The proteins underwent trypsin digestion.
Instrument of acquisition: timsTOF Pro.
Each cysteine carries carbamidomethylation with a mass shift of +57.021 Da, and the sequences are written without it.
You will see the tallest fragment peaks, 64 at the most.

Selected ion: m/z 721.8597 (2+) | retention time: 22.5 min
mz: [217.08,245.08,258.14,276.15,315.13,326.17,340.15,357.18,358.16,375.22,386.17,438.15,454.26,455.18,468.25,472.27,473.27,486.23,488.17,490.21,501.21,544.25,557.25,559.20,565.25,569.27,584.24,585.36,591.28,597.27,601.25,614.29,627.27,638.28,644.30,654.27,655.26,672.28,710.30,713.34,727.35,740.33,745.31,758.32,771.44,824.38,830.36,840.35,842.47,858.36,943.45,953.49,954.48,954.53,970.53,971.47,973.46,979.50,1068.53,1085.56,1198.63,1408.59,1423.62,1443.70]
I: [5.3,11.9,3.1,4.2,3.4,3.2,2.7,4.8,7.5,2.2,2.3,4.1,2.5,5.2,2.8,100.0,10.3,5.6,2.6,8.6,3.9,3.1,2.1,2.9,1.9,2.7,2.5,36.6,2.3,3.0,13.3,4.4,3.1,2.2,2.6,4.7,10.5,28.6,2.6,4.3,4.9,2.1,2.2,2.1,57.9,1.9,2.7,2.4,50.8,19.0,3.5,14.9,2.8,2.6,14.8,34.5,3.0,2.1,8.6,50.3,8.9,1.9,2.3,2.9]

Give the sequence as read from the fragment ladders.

For precursor m/z 721.8597 and charge 2+: neutral mass 1441.705 Da.

y series, read from the C-terminus, starting from water plus a proton (19.018):
y2 276.15: +257.13 = possibly A + W, or E + K, or R + T
y3 375.22: +99.07 = V
y4 472.27: +97.05 = P
y5 585.36: +113.09 = L/I
y6 771.44: +186.08 = W
y7 842.47: +71.03 = A
y8 970.53: +128.06 = Q
y9 1085.56: +115.03 = D
y10 1198.63: +113.07 = L/I
Spacing between the final y ion and MH+: 244.08 = possibly D + E, or M(+15.99) + P

Beginning at a proton (1.007), read the b ions from the N-terminus:
b2 245.08: +244.07 = possibly D + E, or M(+15.99) + P
b3 358.16: +113.08 = L/I
b5 601.25: +243.09 = possibly D + Q, or E + N, or G + W
b6 672.28: +71.03 = A
b7 858.36: +186.08 = W

What the steps support is <gap 244.07>LDQAWLPV<gap 257.13>; they leave the rest open. Leu and Ile weigh the same, so both are written L.

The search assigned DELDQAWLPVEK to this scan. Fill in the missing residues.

244.07 = DE (calculated 244.070)
257.13 = EK (calculated 257.138)
Total: 1441.709 Da calculated, 1441.705 Da from the precursor.

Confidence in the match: 99%
Matched peaks:
276.15 y2 +EK
375.22 y3 +V
472.27 y4 +P
585.36 y5 +L
771.44 y6 +W
842.47 y7 +A
970.53 y8 +Q
1085.56 y9 +D
1198.63 y10 +L
245.08 b2 +DE
358.16 b3 +L
601.25 b5 +DQ
672.28 b6 +A
858.36 b7 +W
258.14 y2-H2O
454.26 y4-H2O
953.49 y8-NH3
1068.53 y9-NH3
340.15 b3-H2O
654.27 b6-H2O
655.26 b6-NH3
840.35 b7-H2O
217.08 a2
713.34 prec-NH3++
315.13 internal-DQA
326.17 internal-PVE
357.18 internal-LDQ
501.21 internal-DQAW